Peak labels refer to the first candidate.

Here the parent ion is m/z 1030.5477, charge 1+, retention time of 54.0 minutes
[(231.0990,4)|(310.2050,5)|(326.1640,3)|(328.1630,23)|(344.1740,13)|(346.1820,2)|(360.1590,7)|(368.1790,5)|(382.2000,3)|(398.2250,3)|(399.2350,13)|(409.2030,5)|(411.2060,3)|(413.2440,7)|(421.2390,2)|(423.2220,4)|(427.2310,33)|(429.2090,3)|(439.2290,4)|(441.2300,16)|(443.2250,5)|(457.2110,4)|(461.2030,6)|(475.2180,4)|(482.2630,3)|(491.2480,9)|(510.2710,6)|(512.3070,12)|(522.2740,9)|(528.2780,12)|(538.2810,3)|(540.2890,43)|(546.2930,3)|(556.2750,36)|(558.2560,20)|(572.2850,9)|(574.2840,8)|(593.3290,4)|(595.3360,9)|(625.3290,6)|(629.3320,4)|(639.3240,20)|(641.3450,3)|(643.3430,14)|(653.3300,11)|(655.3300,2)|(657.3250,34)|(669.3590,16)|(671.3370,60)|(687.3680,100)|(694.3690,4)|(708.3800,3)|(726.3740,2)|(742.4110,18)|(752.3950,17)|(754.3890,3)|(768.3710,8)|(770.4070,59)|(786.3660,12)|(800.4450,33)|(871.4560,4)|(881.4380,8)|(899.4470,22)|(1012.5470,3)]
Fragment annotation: y4 (491.2480) | y6 (687.3680) | y7 (800.4450) | b2 (231.0990) | b3 (344.1740) | b4 (441.2300) | b5 (540.2890) | b6 (671.3370) | b7 (770.4070) | b8 (899.4470) | y6-H2O (669.3590) | b4-H2O (423.2220) | b6-H2O (653.3300) | b7-H2O (752.3950) | b8-H2O (881.4380) | a5 (512.3070) | a6 (643.3430) | a7 (742.4110) | a8 (871.4560) | int. LPV (310.2050) | int. PVM (328.1630) | int. MVE (360.1590) | int. PVMV (427.2310) | int. PVMVE (556.2750)
Possible identities:
- TELPVMVEL (near certain, 99%)
Modifications: none | Calculated mass: 1029.5416 Da | Matched intensity: 68% | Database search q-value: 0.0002 | Neutral mass: 1029.540 Da

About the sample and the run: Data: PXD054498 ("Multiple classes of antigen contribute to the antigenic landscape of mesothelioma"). This one is from Homo sapiens. Sample conditions: material: pleural effusion cells; clinical group: epithelioid malignant pleural mesothelioma; extract: HLA class I peptides (W6/32 immunoprecipitation). Was there a digestion step? No, the peptides were measured without protease treatment. Acquired on Bruker Daltonics timsTOF series.